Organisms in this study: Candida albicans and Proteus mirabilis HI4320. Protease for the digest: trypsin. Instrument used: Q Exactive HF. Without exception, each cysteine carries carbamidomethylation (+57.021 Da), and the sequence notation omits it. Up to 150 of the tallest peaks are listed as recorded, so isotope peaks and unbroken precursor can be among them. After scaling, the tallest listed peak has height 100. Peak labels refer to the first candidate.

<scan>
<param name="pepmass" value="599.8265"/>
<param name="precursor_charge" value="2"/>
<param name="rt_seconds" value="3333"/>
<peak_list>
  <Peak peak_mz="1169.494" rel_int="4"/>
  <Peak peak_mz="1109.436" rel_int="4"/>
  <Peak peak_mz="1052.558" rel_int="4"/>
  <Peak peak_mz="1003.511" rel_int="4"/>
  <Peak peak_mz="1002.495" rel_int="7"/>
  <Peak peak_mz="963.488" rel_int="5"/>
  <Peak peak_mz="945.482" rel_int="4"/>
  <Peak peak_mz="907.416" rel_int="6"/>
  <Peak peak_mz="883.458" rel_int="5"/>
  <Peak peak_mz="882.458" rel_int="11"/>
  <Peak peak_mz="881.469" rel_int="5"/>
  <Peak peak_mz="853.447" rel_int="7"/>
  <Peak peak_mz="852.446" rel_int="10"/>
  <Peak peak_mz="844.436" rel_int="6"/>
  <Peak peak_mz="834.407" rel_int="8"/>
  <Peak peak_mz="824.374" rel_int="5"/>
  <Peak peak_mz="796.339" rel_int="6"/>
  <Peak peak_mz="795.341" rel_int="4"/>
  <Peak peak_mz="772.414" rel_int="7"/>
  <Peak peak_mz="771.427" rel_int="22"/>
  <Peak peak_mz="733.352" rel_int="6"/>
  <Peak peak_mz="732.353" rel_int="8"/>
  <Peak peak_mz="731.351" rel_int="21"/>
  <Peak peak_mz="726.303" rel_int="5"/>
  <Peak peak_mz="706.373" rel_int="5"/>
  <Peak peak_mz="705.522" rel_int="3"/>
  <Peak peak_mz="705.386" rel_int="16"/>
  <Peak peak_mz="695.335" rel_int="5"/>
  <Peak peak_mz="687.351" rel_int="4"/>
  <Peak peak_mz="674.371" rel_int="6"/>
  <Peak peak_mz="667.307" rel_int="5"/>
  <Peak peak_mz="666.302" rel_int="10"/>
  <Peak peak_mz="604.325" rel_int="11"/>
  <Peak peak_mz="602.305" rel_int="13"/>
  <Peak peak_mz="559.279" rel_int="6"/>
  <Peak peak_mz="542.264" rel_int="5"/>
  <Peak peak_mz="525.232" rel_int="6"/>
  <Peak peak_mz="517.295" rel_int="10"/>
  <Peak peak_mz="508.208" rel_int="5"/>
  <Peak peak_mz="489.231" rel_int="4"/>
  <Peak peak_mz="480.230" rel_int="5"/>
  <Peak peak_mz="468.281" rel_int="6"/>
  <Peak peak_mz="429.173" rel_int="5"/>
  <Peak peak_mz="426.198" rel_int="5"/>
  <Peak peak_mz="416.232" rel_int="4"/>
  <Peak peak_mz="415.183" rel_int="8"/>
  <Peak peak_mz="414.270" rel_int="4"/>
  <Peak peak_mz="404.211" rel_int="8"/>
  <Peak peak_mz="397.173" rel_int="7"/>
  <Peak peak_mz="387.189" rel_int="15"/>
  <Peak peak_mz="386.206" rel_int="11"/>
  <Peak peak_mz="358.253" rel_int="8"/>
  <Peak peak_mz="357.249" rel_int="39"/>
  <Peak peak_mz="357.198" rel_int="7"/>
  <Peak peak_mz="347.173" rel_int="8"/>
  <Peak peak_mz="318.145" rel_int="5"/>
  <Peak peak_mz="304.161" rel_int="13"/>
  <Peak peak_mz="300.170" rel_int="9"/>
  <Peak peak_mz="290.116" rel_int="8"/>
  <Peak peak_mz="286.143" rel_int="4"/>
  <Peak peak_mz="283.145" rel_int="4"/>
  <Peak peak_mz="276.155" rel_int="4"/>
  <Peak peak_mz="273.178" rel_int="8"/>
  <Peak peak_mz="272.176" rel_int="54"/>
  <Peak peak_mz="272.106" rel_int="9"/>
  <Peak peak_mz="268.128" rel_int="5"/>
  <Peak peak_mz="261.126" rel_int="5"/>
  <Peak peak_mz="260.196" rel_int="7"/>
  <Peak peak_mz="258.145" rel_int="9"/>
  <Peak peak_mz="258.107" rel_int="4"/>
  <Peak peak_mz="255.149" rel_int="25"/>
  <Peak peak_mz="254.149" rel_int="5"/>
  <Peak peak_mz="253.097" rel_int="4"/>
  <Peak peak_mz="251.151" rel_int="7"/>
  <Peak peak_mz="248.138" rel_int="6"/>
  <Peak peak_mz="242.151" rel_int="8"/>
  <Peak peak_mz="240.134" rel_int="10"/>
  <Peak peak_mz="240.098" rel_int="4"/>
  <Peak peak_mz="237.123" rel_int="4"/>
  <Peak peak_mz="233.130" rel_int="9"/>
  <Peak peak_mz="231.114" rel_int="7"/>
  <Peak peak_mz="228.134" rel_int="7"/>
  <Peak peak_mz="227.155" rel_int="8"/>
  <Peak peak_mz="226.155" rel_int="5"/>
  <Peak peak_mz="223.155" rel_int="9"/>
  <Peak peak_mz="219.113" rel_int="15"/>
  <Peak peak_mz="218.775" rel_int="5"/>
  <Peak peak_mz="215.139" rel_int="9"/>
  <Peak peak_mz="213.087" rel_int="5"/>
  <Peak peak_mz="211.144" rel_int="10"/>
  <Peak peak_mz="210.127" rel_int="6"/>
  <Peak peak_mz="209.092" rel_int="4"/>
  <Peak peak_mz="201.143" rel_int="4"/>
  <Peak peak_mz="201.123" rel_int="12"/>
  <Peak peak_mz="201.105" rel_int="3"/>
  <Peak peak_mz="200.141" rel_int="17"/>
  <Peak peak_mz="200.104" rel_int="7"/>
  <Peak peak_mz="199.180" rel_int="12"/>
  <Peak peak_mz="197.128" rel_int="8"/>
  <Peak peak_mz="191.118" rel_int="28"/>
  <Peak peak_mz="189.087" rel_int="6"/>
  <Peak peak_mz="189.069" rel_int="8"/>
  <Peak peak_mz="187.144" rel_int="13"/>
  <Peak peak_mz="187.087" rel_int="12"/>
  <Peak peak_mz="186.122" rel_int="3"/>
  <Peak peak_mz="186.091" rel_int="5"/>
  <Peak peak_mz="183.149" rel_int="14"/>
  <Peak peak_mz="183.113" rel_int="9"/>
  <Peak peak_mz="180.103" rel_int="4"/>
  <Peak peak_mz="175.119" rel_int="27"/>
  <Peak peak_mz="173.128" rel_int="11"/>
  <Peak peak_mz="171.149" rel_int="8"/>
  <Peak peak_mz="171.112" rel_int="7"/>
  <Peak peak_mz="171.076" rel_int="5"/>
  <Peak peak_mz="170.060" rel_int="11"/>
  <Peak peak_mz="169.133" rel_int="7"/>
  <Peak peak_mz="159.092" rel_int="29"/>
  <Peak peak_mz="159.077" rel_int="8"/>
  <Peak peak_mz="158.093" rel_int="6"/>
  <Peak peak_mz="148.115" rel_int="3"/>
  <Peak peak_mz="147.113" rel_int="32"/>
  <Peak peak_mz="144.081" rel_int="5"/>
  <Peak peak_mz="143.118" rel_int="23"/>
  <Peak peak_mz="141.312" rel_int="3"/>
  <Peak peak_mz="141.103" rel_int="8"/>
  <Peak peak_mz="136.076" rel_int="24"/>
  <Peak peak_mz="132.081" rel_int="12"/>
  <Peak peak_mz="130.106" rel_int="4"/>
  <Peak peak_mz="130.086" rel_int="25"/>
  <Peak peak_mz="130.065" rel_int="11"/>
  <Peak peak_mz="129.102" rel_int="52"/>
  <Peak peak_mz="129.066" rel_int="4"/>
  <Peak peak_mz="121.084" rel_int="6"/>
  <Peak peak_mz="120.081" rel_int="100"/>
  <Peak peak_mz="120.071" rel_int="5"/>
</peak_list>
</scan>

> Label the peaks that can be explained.
147.11 -> y1; 260.20 -> y2; 357.25 -> y3; 674.37 -> y6; 771.43 -> y7; 300.17 -> b2; 129.10 -> y1-H2O; 130.09 -> y1-NH3; 468.28 -> y4-H2O; 881.47 -> y8-H2O; 882.46 -> y8-NH3; 272.18 -> a2; 415.18 -> internal PSTE; 159.09 -> immonium W; 130.11 -> y1-H2O isotope; 148.12 -> y1 isotope; 273.18 -> a2 isotope; 358.25 -> y3 isotope; 883.46 -> y8-NH3 isotope

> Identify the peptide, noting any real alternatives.
  WIQPSTEPIK	99%
Likely co-fragmented peptide: FAQFTSLQEK (2+, m/z 599.81): 219.11 -> b2; 276.16 -> y2; 347.17 -> b3; 404.21 -> y3; 517.30 -> y4; 604.33 -> y5; 852.45 -> y7